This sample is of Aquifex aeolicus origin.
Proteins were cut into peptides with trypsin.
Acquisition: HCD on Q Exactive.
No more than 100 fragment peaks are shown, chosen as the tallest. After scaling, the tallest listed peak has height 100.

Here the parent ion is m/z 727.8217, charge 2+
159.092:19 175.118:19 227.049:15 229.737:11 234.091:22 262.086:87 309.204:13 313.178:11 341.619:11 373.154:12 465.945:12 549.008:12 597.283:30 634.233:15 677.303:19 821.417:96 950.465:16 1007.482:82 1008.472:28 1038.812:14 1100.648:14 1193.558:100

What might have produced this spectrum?
1. TC[Carbamidomethyl]WGEPERYEK (0.99)

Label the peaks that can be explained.
159.092	immonium W
234.091	a2
262.086	b2
373.154	int(WGE)
597.283	y9^2
634.233	b5
677.303	y10^2
821.417	y6
950.465	y7
1007.482	y8
1193.558	y9

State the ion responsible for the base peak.
m/z 1193.558 is identified as y9, representing the last 9 residues (WGEPERYEK), charge 1+.

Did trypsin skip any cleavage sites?
1, located after R8.

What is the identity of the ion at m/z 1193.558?
The peak at m/z 1193.558 belongs to y9, i.e. the last 9 residues (WGEPERYEK), charge 1+.

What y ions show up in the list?
y6, y7, y8, y9 and y10.